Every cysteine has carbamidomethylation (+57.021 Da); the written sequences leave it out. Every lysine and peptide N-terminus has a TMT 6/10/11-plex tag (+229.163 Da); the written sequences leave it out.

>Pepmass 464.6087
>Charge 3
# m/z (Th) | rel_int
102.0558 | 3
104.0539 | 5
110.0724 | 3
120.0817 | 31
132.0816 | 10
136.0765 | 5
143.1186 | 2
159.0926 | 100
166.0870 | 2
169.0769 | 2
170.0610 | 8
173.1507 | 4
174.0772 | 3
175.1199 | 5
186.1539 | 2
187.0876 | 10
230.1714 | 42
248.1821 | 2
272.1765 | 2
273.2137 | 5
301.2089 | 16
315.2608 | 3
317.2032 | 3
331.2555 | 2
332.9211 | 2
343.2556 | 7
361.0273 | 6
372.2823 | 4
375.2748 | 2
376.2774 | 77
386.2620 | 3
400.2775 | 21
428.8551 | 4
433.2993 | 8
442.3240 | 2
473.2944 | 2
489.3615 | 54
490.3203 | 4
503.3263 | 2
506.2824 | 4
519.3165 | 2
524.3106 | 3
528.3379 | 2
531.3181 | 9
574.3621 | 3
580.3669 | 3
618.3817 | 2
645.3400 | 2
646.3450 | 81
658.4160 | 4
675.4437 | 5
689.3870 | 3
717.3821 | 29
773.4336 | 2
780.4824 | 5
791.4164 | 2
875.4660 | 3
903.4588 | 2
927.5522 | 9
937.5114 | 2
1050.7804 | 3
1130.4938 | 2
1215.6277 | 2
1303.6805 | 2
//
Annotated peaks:
376.2774 y1 +K
489.3615 y2 +L
675.4437 y3 +W
301.2089 b1 +A
400.2775 b2 +V
531.3181 b3 +M
646.3450 b4 +D
717.3821 b5 +A
903.4588 b6 +W
658.4160 y3-NH3
273.2137 a1
372.2823 a2
503.3263 a3
689.3870 a5
875.4660 a6
104.0539 immonium M
159.0926 immonium W
230.1714 intact tag
Possible identities:
- AVMDAWLK, high, 99%
Theoretical neutral mass: 1390.8048 Da | Matched intensity: 71% | Protein match: (2Fe-2S)-binding protein (coxS2, Q0KDS3) | Protein positions: 86-93 | Protein's organism: Cupriavidus necator | Precursor neutral mass: 1390.804 Da | Order not fixed by the main ion series: none

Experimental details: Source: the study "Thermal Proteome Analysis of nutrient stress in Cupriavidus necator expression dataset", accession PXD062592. Origin (species): Cupriavidus necator H16. Conditions of this sample: strain: H16; material: cells. The digest was prepared with trypsin. Mass spectrometer: Q Exactive. Charge deconvolution was applied to those fragments whose charge was readable.